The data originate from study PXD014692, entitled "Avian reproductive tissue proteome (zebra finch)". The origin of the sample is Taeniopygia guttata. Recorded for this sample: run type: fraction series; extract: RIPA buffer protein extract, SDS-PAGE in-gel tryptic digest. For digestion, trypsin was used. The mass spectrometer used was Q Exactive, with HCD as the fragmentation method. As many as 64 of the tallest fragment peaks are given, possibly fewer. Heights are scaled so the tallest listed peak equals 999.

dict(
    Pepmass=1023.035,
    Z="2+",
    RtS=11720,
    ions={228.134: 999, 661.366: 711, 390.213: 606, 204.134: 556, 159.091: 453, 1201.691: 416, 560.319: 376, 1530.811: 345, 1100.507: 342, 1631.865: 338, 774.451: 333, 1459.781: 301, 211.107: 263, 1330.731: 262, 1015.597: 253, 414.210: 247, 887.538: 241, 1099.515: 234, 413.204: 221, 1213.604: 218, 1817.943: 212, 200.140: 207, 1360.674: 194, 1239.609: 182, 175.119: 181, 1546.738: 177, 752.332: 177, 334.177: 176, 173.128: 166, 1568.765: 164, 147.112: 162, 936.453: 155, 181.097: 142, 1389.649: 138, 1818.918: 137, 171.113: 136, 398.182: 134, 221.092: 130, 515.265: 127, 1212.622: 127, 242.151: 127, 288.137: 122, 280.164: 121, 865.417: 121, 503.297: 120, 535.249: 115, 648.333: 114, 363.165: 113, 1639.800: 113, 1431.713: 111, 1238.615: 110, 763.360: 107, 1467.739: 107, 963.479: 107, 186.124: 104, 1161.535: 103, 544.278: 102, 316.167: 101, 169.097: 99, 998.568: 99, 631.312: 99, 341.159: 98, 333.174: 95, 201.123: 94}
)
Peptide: VQWTAEEK(cm)QLITGLWGK, probability 0.75
Observed mass: 2044.055 Da
Peak assignments: 147.112 y1 | 204.134 y2 | 390.213 y3 | 503.297 y4 | 560.319 y5 | 661.366 y6 | 774.451 y7 | 887.538 y8 | 1015.597 y9 | 1201.691 y10 | 1330.731 y11 | 1459.781 y12 | 1530.811 y13 | 1631.865 y14 | 1817.943 y15 | 228.134 b2 | 414.210 b3 | 515.265 b4 | 186.124 y2-H2O | 998.568 y9-NH3 | 211.107 b2-NH3 | 1467.739 b12-H2O | 200.140 a2 | 171.113 int GL | 242.151 int QL | 288.137 int WT | 159.091 imm W